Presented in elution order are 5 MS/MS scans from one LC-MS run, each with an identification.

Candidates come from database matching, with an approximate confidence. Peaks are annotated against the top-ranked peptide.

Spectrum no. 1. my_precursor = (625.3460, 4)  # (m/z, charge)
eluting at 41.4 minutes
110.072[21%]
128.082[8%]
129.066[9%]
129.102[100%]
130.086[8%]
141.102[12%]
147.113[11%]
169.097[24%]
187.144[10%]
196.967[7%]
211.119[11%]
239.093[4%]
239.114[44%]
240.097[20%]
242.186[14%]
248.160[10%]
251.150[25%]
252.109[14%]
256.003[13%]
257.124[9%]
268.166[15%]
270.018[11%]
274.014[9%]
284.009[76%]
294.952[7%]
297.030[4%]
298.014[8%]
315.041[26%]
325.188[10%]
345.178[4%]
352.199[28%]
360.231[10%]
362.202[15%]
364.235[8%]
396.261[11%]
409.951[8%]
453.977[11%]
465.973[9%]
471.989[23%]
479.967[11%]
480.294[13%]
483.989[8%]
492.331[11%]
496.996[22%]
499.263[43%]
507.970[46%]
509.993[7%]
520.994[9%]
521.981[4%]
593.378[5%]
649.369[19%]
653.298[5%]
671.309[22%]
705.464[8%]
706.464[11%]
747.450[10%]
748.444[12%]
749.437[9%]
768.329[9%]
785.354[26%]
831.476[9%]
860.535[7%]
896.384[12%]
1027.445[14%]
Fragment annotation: imm(H) (110.072) | y1-18 (129.102) | y1-17 (130.086) | y1 (147.113) | b2-18 (239.114) | b2-17 (240.097) | y2 (248.160) | b2 (257.124) | int(PAV) (268.166) | b6-17(2+) (325.188) | y3-17 (345.178) | b3-18 (352.199) | y3 (362.202) | int(LHL) (364.235) | int(KPAV) (396.261) | b4-18 (480.294) | int(IKLH) (492.331) | y4 (499.263) | b6-17 (649.369) | y6-18 (653.298) | y6 (671.309) | b7-18 (747.450) | y7-17 (768.329) | y7 (785.354) | y8-17 (896.384) | y9 (1027.445)
Best match: QQIKPAVTIKLHLNQNGDHNTK selected as M+1
Match probability: 0.90
Modified residues: none
Observed mass: 2497.355 Da (M+1 peak)

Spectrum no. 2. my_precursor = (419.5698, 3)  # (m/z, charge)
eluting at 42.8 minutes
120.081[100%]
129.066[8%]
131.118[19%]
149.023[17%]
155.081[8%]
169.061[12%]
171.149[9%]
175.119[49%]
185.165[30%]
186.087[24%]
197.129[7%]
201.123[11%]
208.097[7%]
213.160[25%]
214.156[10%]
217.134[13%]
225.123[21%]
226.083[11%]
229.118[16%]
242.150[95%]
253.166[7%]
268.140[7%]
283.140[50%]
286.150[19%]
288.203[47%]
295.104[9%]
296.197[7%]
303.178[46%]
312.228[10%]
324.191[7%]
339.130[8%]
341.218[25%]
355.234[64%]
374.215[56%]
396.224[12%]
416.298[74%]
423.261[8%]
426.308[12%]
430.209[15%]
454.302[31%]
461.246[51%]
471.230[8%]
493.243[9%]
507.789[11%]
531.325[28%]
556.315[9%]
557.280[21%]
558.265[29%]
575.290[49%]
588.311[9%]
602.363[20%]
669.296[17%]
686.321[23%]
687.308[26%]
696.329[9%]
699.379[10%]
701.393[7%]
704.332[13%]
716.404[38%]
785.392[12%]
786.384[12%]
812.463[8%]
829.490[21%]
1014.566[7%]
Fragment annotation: y1 (175.119) | int(LV-28) (185.165) | int(VE-28) (201.123) | int(LV) (213.160) | a2 (214.156) | b2-17 (225.123) | int(VE) (229.118) | b2 (242.150) | y2-17 (286.150) | y2 (303.178) | int(LVV) (312.228) | int(QLV) (341.218) | b3 (355.234) | y3 (374.215) | a4 (426.308) | b4 (454.302) | y4 (461.246) | y5-18 (557.280) | y5-17 (558.265) | y5 (575.290) | y6-18 (686.321) | y6-17 (687.308) | y6 (704.332) | y7-18 (785.392)
Best match: LQLVVENSAQR
Match probability: 0.99
Modified residues: none
Mass error: -0.7 ppm
Observed mass: 1255.688 Da

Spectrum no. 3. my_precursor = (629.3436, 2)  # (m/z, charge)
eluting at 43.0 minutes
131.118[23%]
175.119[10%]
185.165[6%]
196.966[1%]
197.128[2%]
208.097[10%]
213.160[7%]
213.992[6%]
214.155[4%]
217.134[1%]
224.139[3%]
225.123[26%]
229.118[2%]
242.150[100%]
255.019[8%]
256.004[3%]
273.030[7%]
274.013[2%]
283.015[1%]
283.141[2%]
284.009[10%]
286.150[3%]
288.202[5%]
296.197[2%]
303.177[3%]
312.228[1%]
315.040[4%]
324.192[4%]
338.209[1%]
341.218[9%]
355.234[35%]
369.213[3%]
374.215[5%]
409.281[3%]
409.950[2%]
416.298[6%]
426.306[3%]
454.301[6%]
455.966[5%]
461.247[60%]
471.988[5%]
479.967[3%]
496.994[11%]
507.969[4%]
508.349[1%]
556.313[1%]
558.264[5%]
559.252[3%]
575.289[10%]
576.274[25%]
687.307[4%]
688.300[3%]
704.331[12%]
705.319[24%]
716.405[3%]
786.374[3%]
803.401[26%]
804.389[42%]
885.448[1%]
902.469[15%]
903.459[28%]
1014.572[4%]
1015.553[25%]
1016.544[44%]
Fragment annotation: y1 (175.119) | int(LV-28) (185.165) | int(LV) (213.160) | a2 (214.155) | b2-18 (224.139) | b2-17 (225.123) | int(VE) (229.118) | b2 (242.150) | y2-17 (286.150) | y2 (303.177) | int(LVV) (312.228) | b3-17 (338.209) | int(QLV) (341.218) | b3 (355.234) | y3 (374.215) | a4 (426.306) | b4 (454.301) | y4 (461.247) | y5-18 (558.264) | y5-17 (559.252) | y5 (576.274) | y6-18 (687.307) | y6-17 (688.300) | y6 (705.319) | y7-18 (786.374) | y7 (804.389) | y8-18 (885.448) | y8 (903.459) | y9 (1016.544)
Best match: LQLVVEN(+0.98)SAQR
Match probability: 0.99
Modified residues: deamidation on N7
Mass error: +0.1 ppm
Observed mass: 1256.673 Da

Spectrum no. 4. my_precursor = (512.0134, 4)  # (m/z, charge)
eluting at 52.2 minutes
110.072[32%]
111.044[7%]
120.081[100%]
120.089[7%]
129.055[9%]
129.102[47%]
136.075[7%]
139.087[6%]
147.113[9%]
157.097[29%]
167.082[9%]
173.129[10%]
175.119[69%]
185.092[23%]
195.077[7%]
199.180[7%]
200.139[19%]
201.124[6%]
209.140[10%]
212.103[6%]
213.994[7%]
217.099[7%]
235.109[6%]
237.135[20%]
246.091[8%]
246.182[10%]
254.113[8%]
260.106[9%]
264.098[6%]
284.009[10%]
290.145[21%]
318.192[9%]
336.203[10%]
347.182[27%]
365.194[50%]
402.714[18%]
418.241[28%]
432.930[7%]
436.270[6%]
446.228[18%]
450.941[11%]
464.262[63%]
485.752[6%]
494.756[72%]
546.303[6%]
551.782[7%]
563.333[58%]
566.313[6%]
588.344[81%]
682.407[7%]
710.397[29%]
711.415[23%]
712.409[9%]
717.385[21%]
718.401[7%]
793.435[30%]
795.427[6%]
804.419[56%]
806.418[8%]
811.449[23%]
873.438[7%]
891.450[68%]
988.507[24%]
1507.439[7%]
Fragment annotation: imm(H) (110.072) | imm(F) (120.081) | int(PS-28) (157.097) | int(PS-18) (167.082) | y1 (175.119) | int(PS) (185.092) | a2 (200.139) | int(HV-28) (209.140) | int(NP) (212.103) | int(HV) (237.135) | int(MN) (246.091) | y2 (290.145) | int(HVV) (336.203) | b3-18 (347.182) | b3 (365.194) | y7(2+) (402.714) | y3 (418.241) | a4 (436.270) | y8(2+) (446.228) | b4 (464.262) | y9-18(2+) (485.752) | y9(2+) (494.756) | b5-17 (546.303) | y10(2+) (551.782) | b5 (563.333) | y5 (588.344) | a6 (682.407) | b6 (710.397) | y6 (717.385) | b7-18 (793.435) | y7 (804.419) | b7 (811.449) | y8-18 (873.438) | y8 (891.450) | y9 (988.507)
Best match: NLHVVFTMNPSSEGLKDR selected as M+1
Match probability: 0.90
Modified residues: none
Observed mass: 2044.024 Da (M+1 peak)

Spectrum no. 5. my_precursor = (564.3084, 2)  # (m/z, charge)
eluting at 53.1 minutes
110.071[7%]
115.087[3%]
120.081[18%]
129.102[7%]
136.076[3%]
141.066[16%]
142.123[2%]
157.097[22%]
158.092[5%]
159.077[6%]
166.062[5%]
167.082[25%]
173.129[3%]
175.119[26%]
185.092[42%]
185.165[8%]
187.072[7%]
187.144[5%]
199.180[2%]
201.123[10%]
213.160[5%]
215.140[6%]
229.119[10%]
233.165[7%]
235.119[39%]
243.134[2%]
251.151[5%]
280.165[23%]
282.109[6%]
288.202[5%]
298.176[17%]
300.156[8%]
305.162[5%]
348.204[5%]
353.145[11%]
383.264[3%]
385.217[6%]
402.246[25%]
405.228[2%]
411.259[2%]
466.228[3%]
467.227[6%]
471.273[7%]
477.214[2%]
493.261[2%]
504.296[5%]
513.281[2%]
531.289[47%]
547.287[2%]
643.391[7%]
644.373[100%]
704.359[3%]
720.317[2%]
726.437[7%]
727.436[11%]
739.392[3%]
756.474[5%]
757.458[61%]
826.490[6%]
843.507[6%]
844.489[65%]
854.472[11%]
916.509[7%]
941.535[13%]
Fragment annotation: int(PS-28) (157.097) | y1-17 (158.092) | a2 (159.077) | int(PS-18) (167.082) | int(SI-28) (173.129) | y1 (175.119) | int(PS) (185.092) | b2 (187.072) | int(SI) (201.123) | int(LQ(+0.98)-28) (215.140) | int(LQ(+0.98)) (243.134) | int(PSI-18) (280.165) | y2 (288.202) | int(PSI) (298.176) | b4-18 (353.145) | y3-17 (385.217) | y3 (402.246) | int(PSIL) (411.259) | b5-18 (466.228) | y8(2+) (471.273) | y4-18 (513.281) | y4 (531.289) | y5 (644.373) | y6 (757.458) | y7 (844.489) | y8 (941.535)
Best match: ADPSILQ(+0.98)NLR
Match probability: 0.99
Modified residues: deamidation on Q7
Mass error: +3.6 ppm
Observed mass: 1126.602 Da

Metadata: Species sampled: Homo sapiens. Protease: trypsin. Fragmented using HCD.